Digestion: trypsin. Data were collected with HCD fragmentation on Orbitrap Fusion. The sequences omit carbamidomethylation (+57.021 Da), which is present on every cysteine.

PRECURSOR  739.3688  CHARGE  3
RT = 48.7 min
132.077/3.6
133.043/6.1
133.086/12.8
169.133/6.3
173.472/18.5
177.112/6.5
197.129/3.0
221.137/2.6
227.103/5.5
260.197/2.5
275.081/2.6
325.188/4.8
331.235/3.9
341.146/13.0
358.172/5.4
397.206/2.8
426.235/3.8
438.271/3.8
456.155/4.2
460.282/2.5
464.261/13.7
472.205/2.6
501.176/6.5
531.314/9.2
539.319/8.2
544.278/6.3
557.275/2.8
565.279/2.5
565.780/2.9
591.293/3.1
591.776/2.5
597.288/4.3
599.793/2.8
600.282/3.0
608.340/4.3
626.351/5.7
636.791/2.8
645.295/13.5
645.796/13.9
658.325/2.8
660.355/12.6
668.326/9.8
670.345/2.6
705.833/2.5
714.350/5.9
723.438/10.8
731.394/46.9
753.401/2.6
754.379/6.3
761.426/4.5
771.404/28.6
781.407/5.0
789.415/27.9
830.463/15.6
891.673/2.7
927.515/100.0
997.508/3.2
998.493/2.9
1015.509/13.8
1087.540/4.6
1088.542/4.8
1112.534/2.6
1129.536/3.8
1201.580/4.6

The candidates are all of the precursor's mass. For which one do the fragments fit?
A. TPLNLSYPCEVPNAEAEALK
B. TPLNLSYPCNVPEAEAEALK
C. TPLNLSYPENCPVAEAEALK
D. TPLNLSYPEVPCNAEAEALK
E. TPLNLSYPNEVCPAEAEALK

Candidate C: TPLNLSYPENCPVAEAEALK.

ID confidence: 98%
Assigned peaks:
- y9, 927.515
- y7, 731.394
- b7-H2O, 771.404
- b7, 789.415
- y8, 830.463
- b9, 1015.509
- y9++, 464.261
- int PEN, 341.146
- y6, 660.355
- y5, 531.314
- b5, 539.319
- int PENC, 501.176
- int PV-CO, 169.133
- y10++, 544.278
- Imm-C(cam), 133.043
- y13++, 714.350
- b6, 626.351
- int PE, 227.103
- int PLN, 325.188
- y10 M+1, 1088.542
- y10, 1087.540
- y11, 1201.580
- b6-H2O, 608.340
- int PVAEAE, 597.288
- y3, 331.235
- int PLNL, 438.271
- b4, 426.235
- b9-H2O, 997.508
- int PV, 197.129
- b9-NH3, 998.493
- int PVAE, 397.206
- int NC, 275.081
- b10-NH3, 1112.534
- y13-NH3++, 705.833
- y2, 260.197
- y4, 460.282